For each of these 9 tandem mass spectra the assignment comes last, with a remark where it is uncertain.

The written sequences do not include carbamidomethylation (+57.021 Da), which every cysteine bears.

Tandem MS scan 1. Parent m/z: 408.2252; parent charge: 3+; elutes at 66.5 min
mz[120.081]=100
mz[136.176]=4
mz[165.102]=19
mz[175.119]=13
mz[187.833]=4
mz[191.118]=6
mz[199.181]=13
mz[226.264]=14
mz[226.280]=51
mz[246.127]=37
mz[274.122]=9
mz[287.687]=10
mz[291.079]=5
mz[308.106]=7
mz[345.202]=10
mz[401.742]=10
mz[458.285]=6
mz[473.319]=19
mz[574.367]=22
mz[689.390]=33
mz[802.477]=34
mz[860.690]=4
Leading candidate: none found
Measured neutral mass: 1221.654 Da

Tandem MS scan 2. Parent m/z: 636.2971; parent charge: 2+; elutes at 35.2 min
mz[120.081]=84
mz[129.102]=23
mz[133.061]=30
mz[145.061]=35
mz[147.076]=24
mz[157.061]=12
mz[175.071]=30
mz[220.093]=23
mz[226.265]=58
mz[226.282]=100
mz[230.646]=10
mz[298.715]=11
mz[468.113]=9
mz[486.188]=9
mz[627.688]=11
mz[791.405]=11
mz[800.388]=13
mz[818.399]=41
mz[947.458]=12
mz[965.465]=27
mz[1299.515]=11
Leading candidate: unknown
Measured neutral mass: 1270.580 Da

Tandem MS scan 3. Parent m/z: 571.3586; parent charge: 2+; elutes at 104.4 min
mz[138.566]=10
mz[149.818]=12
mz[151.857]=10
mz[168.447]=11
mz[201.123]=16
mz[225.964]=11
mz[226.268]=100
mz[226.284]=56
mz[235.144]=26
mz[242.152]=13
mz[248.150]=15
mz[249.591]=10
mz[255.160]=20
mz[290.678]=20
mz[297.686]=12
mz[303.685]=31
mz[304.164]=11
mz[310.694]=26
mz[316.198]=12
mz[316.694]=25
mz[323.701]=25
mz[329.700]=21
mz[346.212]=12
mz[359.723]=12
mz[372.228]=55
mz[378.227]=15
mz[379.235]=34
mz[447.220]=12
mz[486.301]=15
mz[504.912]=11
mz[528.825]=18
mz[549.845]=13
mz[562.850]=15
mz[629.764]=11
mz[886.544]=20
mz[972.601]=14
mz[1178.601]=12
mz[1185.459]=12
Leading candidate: no peptide assigned
Measured neutral mass: 1140.703 Da

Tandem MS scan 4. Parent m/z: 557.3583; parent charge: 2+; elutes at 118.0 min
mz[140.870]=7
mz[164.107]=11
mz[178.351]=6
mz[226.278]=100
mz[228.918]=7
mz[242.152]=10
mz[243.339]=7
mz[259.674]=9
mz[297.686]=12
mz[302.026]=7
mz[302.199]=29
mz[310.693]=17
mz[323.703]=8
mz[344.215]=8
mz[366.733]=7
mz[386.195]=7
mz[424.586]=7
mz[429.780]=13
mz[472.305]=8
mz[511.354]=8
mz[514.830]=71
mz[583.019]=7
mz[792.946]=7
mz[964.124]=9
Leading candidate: none found
Measured neutral mass: 1112.702 Da

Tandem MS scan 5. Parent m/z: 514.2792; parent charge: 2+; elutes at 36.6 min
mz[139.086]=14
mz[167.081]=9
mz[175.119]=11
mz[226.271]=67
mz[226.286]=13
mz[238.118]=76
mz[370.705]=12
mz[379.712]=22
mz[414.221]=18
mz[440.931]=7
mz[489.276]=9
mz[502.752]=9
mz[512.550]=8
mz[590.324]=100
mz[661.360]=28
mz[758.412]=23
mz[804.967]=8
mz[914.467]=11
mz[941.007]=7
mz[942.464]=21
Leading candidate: no peptide assigned
Measured neutral mass: 1026.544 Da

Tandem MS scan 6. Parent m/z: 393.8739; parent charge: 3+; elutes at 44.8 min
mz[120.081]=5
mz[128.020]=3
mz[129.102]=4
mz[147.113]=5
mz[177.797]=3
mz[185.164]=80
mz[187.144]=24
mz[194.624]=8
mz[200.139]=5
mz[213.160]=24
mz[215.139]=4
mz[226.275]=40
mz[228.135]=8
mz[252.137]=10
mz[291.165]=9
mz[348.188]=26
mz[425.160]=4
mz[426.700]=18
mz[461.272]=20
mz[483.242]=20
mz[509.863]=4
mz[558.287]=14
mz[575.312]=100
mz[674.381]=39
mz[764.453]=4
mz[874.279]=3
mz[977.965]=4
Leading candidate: TLIFSDDRGR (0.65)
Measured neutral mass: 1178.600 Da
Identified fragments: 120.08 is F immonium, 187.14 is a(2), 194.62 is y(3)++, 215.14 is b(2), 252.14 is y(4)++, 426.70 is y(7)++, 483.24 is y(8)++

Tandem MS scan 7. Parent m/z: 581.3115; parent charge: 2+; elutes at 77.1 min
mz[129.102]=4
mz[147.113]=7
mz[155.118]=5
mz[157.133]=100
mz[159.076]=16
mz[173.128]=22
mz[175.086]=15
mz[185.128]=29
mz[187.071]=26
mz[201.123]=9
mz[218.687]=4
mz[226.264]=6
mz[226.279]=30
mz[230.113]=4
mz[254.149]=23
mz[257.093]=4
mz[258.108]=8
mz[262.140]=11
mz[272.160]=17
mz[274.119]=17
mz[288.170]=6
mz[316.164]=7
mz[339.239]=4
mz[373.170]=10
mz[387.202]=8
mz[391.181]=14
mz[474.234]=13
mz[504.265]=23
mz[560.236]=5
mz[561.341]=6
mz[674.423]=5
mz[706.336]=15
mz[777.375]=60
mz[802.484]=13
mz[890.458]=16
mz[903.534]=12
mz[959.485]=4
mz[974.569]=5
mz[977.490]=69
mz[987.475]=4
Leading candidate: none found
Measured neutral mass: 1160.608 Da

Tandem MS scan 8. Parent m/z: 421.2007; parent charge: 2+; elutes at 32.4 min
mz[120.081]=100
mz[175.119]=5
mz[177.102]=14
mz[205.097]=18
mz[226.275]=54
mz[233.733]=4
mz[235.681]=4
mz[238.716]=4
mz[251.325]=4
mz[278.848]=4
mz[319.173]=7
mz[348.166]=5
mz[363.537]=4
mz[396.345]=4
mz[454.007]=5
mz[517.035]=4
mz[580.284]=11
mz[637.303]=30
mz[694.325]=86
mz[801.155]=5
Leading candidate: no reliable match
Measured neutral mass: 840.387 Da

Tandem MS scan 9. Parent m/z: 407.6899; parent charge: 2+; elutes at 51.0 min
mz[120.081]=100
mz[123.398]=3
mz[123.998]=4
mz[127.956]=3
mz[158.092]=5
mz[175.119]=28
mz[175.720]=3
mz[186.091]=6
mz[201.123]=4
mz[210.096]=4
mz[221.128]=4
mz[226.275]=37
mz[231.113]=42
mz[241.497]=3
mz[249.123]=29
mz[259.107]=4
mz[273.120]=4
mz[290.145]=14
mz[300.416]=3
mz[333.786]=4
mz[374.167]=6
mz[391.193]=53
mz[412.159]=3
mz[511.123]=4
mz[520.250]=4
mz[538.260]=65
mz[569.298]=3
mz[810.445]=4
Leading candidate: unassigned
Measured neutral mass: 813.365 Da

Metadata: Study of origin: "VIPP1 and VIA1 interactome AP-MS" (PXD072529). Species in the dataset: Synechocystis sp. PCC 6803 and Chlamydomonas reinhardtii. The sample: extract: co-immunoprecipitation eluate, in-gel trypsin digest. The sample was digested using trypsin. Fragmentation mode: HCD.